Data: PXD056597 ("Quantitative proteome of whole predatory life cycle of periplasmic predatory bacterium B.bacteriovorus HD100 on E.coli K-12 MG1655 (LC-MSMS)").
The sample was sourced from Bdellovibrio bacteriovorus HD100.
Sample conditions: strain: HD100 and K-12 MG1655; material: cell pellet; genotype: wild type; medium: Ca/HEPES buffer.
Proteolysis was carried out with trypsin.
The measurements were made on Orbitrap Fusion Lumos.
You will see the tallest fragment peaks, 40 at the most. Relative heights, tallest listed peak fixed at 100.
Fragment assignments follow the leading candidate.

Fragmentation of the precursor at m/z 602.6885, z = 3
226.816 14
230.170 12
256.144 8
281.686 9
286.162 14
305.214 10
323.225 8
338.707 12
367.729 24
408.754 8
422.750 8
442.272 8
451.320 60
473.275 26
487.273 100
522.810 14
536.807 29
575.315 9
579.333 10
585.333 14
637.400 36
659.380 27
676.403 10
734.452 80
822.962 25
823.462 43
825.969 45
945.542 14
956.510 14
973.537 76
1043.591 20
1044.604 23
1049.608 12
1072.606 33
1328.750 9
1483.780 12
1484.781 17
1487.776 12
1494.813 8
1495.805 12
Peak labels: [(451.320, "y1"), (637.400, "y2"), (734.452, "y3"), (367.729, "y3^2+"), (281.686, "b2^2+"), (676.403, "b3"), (338.707, "b3^2+"), (422.750, "b5^2+"), (973.537, "b6"), (487.273, "b6^2+"), (1072.606, "b7"), (536.807, "b7^2+"), (585.333, "b8^2+"), (408.754, "y4-NH3^2+"), (945.542, "y5-NH3"), (473.275, "y5-NH3^2+"), (659.380, "b3-NH3"), (956.510, "b6-NH3"), (305.214, "cleaved tag")]
Candidate sequences:
1. [TMTpro]-TRNPAEVPWK[TMTpro] - 0.99
Modifications: a TMTpro tag on the N-terminus and a TMTpro tag on K10
Precursor mass error: -0.5 ppm
Taxon: Bdellovibrio bacteriovorus
Residues whose order the peaks leave open: T1-R2, P4-A5